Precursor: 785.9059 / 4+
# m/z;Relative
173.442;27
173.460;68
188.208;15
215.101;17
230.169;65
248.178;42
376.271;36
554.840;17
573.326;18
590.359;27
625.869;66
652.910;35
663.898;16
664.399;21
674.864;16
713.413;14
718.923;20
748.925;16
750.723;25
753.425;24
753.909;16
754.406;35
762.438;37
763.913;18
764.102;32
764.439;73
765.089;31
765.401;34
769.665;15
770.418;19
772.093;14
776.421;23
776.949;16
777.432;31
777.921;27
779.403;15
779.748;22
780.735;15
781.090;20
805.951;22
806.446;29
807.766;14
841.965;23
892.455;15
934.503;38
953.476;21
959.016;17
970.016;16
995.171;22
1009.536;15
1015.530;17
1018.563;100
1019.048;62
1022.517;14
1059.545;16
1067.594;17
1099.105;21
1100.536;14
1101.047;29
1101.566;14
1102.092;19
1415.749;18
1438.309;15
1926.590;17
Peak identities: y1 (376.27); y6^2 (554.84); y7^2 (590.36); y8^2 (625.87); y10^2 (718.92); y11^2 (762.44); y12^2 (805.95); y15^2 (934.50); y16^2 (970.02); y17^2 (1018.56); b2 (215.10); y11-H2O^2 (753.43); y17-H2O^2 (1009.54); whole tag (230.17); y12^2 isotope (806.45)
ID: [+42.0106]-ATLDSDVTM[+15.9949]IPAGEASSSVAASSSNK[+229.1629]K[+229.1629] (90%)
Monoisotopic mass: 3139.5960 Da | Mass error: -0.5 ppm | Matched intensity: 31% | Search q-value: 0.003 | Observed mass: 3139.594 Da | Stretches of unproven order: A1-T2, L3-I10, G13-A15, S18-V19, S22-K26

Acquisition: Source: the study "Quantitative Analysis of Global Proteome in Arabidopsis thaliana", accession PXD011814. Sampled organism(s): Arabidopsis thaliana. Sample conditions: material: seedling. The enzyme used for digestion was trypsin. Fragmentation was carried out by HCD, with Q Exactive as the instrument.